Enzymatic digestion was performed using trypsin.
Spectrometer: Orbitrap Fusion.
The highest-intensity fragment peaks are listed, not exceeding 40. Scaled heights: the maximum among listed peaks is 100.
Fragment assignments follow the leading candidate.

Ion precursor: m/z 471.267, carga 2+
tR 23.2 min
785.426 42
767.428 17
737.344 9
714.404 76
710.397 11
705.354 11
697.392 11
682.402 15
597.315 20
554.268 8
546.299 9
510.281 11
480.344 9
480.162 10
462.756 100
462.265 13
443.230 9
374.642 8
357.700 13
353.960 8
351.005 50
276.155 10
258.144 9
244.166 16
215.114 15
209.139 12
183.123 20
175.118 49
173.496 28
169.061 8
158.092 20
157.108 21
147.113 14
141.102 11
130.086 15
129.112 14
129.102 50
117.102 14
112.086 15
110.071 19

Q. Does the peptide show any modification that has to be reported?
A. Modifications to report: none.

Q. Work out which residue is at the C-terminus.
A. Arginine, symbol R.

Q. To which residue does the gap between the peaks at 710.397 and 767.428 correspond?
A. It works out to 57.031, which fits glycine (G) (residue mass 57.021).

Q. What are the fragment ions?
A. 175.118 = y1 +R; 546.299 = y6; 357.700 = y8++ +PA; 785.426 = y9 +A; 510.281 = b6; 597.315 = b7 +S; 710.397 = b8 +L; 767.428 = b9 +G; 157.108 = y1-H2O; 158.092 = y1-NH3; 215.114 = y2-NH3; 129.112 = a1; 682.402 = a8; 462.265 = prec-H2O++; 462.756 = prec-NH3++; 258.144 = int(GSL); 112.086 = Imm-R-NH3

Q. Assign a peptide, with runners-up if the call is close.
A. RAPAGGSLGR
Probability correct: 0.99